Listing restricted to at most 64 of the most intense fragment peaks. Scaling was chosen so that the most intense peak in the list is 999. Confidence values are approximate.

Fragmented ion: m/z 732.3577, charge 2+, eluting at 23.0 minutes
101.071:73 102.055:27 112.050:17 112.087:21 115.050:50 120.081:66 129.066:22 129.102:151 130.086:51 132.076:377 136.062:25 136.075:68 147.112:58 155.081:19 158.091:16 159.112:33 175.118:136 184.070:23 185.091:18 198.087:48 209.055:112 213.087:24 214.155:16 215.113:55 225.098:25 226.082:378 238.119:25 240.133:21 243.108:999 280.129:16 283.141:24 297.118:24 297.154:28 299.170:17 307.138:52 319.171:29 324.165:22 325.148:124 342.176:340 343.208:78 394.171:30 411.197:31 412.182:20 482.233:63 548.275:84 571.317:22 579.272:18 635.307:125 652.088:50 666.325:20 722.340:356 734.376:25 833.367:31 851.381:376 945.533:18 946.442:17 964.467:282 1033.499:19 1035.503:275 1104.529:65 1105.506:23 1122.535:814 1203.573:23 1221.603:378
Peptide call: NQVSALESSGTAGSR
ID confidence: 99%
PTMs: none
Elemental formula: C57H98N20O25
Precursor mass error: -0.2 ppm
Source protein: PX domain-containing protein (PTTT1_LOCUS30110, A0A8J9TFF4)
Peak annotations:
- y_1, 175.118
- y_3, 319.171
- y_6, 548.275
- y_7, 635.307
- y_8, 722.340
- y_9, 851.381
- y_10, 964.467
- y_11, 1035.503
- y_12, 1122.535
- y_13, 1221.603
- b_2, 243.108
- b_3, 342.176
- y_1-NH3, 158.091
- y_9-H2O, 833.367
- y_12-H2O, 1104.529
- y_12-NH3, 1105.506
- y_14-H2O++, 666.325
- b_2-H2O, 225.098
- b_2-NH3, 226.082
- b_3-H2O, 324.165
- b_3-NH3, 325.148
- b_4-H2O, 411.197
- b_4-NH3, 412.182
- b_5-H2O, 482.233
- a_2, 215.113
- int AG, 129.066
- imm Q, 101.071
- imm E, 102.055
- imm R-NH3, 112.087

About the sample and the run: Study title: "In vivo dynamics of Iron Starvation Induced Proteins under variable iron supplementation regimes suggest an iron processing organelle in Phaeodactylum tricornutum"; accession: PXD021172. This one is from Phaeodactylum tricornutum. Proteins were digested with trypsin. Spectrometer: Q Exactive Plus.